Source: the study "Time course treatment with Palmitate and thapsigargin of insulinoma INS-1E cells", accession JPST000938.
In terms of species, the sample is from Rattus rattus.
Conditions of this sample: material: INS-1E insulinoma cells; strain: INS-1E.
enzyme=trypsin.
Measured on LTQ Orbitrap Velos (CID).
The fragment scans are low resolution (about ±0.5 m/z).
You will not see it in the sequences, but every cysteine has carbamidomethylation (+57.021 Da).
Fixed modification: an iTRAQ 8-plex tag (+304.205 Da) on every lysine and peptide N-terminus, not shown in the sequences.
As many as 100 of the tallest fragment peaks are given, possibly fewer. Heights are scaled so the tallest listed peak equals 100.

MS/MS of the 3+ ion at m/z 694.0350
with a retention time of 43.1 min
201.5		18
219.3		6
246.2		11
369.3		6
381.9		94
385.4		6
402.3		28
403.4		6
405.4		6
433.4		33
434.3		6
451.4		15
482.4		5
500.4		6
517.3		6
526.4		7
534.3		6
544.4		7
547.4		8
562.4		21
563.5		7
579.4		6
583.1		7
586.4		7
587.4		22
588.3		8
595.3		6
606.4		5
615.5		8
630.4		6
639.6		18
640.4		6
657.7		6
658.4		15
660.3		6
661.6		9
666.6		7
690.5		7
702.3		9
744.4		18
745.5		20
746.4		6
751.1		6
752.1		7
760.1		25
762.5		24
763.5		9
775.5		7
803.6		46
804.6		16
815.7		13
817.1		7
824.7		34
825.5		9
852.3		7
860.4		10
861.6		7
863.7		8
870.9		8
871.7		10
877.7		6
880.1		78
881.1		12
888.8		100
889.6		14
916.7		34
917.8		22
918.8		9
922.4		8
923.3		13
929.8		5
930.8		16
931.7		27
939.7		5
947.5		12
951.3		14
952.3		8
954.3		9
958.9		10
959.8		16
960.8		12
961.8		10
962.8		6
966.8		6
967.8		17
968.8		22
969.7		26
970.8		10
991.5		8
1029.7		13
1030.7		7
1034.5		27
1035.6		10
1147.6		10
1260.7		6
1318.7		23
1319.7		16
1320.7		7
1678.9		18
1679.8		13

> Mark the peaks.
| m/z | ion |
|---|---|
| 246.2 | y2 +AR |
| 402.3 | y3 +R |
| 517.3 | y4 +D |
| 762.5 | y7 +SAS |
| 381.9 | y7²⁺ |
| 526.4 | y10²⁺ +SSD |
| 583.1 | y11²⁺ +L |
| 639.6 | y12²⁺ +L |
| 760.1 | y14²⁺ +QI |
| 824.7 | y15²⁺ +E |
| 433.4 | b1 +Q |
| 562.4 | b2 +E |
| 690.5 | b3 +Q |
| 803.6 | b4 +I |
| 916.7 | b5 +L |
| 1029.7 | b6 +L |
| 1318.7 | b9 +SSD |
| 1678.9 | b13 |
| 500.4 | y4-NH3 |
| 586.4 | y5-H2O |
| 587.4 | y5-NH3 |
| 658.4 | y6-NH3 |
| 744.4 | y7-H2O |
| 745.5 | y7-NH3 |
| 860.4 | y8-NH3 |
| 947.5 | y9-NH3 |
| 1034.5 | y10-NH3 |
| 1147.6 | y11-NH3 |
| 1260.7 | y12-NH3 |
| 630.4 | y12-H2O²⁺ |
| 751.1 | y14-H2O²⁺ |
| 815.7 | y15-H2O²⁺ |
| 544.4 | b2-H2O |
| 405.4 | a1 |
| 534.3 | a2 |
| 775.5 | a4 |
| 403.4 | y3 isotope |
| 434.3 | b1 isotope |
| 563.5 | b2 isotope |
| 588.3 | y5-NH3 isotope |
| 746.4 | y7-NH3 isotope |
| 763.5 | y7 isotope |
| 804.6 | b4 isotope |
| 861.6 | y8-NH3 isotope |
| 917.8 | b5 isotope |
| 1030.7 | b6 isotope |
| 1035.6 | y10-NH3 isotope |
| 1319.7 | b9 isotope |
| 1679.8 | b13 isotope |

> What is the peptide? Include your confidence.
QEQILLSSDSASDRAR [99%]

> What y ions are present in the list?
y2, y3, y4, y7, y10, y11, y12, y14 and y15.